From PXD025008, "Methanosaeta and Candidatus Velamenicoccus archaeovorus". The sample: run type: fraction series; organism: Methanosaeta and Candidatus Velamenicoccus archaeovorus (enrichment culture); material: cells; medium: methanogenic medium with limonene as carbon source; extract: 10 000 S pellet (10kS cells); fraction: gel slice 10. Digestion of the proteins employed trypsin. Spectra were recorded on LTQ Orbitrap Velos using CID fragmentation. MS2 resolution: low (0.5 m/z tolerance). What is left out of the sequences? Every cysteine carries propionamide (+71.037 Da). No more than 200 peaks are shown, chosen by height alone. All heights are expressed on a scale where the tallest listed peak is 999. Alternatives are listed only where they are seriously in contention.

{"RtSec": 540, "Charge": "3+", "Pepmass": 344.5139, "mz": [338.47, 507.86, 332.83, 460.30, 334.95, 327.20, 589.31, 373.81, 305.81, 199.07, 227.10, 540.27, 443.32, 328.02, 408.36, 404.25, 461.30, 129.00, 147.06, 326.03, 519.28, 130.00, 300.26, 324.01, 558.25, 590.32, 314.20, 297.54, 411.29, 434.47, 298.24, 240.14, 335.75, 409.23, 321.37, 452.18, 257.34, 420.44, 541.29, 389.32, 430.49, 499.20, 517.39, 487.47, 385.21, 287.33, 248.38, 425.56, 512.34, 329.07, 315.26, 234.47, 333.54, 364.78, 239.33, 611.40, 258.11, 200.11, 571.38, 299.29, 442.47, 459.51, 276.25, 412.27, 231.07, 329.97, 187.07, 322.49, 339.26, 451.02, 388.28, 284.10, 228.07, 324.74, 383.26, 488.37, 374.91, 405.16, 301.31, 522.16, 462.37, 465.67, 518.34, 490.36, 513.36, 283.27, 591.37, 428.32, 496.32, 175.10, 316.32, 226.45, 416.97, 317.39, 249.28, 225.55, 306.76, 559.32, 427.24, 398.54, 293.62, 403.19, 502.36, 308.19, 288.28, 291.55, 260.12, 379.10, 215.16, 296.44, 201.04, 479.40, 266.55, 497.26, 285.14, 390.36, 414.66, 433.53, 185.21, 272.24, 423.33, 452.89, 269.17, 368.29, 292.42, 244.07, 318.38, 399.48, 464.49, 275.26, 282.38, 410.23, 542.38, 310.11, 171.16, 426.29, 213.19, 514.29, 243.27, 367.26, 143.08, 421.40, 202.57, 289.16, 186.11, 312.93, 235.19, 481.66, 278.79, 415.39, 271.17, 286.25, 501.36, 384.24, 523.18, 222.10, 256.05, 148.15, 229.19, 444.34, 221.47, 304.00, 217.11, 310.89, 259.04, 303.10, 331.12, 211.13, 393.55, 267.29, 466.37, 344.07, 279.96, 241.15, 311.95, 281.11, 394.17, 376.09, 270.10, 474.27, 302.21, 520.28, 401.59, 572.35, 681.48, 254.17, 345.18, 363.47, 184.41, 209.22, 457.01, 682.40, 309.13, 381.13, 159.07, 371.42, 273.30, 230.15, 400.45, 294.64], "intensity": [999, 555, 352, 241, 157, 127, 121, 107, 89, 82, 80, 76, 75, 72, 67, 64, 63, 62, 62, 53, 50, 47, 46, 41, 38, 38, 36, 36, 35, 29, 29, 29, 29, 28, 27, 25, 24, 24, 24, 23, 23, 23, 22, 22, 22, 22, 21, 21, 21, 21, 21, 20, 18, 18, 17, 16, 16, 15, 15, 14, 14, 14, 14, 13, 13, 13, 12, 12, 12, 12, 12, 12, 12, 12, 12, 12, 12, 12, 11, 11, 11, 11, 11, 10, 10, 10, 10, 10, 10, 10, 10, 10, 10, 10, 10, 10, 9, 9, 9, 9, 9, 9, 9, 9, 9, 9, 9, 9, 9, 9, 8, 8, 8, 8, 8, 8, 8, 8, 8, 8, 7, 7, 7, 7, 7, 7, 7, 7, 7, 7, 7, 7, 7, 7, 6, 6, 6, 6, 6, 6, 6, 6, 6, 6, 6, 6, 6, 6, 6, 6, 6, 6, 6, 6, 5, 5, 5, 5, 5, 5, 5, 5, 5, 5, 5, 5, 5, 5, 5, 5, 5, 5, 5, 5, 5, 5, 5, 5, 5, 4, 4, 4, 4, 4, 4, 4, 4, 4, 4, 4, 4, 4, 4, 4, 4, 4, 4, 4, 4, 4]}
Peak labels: 147.06: y1, 332.83: y2, 404.25: y3, 519.28: y4, 385.21: b3, 305.81: b5-H2O 2+, 338.47: precursor-H2O 3+, 405.16: y3 iso1, 520.28: y4 iso1
Sequence: QKQQDAWK
Match confidence: 99%
Modifications: none | Chemical formula: C45H70N14O14 | Error: +0.3 ppm | Explained intensity: 30% | Cleavages seen: 5 of 7 | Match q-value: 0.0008 | Residues the ladder does not order: Q1-Q3